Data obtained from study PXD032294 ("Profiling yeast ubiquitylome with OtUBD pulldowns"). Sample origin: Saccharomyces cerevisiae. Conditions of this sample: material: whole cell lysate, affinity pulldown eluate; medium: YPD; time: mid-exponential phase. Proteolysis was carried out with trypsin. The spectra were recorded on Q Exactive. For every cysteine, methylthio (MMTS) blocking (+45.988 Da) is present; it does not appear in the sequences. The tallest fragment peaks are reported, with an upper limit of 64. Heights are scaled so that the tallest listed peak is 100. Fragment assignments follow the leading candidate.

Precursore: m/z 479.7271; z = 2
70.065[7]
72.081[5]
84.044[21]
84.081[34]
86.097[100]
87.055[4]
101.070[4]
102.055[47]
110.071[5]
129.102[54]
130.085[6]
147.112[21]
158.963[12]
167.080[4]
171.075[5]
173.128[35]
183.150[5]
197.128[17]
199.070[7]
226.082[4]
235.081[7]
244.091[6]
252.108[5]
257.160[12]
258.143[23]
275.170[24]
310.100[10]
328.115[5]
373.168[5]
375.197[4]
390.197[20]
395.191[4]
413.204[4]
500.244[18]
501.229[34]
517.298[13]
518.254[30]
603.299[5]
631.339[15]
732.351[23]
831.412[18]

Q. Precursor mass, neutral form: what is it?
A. 957.440 Da, i.e. (m/z − 1.00728) × 2.

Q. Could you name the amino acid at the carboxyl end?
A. Lysine, written K.

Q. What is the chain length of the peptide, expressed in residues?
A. Its length is 8 residues.

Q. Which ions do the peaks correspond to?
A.
mz,ion
147.11,y1
275.17,y2
390.20,y3
518.25,y4
631.34,y5
199.07,b2
328.12,b3
129.10,y1-H2O
130.09,y1-NH3
257.16,y2-H2O
258.14,y2-NH3
373.17,y3-NH3
500.24,y4-H2O
501.23,y4-NH3
310.10,b3-H2O
84.04,a1
171.08,a2
244.09,int(QD)
84.08,imm. K-NH3
86.10,imm. L/I
101.07,imm. Q
102.06,imm. E

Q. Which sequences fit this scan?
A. (-17.03)-QSEIQDQK
Confidence in the match: 0.99

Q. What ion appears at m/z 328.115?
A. m/z 328.115, ion b3, the first 3 residues (QSE), charge 1+.

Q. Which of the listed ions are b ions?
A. b2 and b3.

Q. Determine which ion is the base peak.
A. The identity of the m/z 86.097 peak is imm. L/I: the immonium ion of leucine or isoleucine.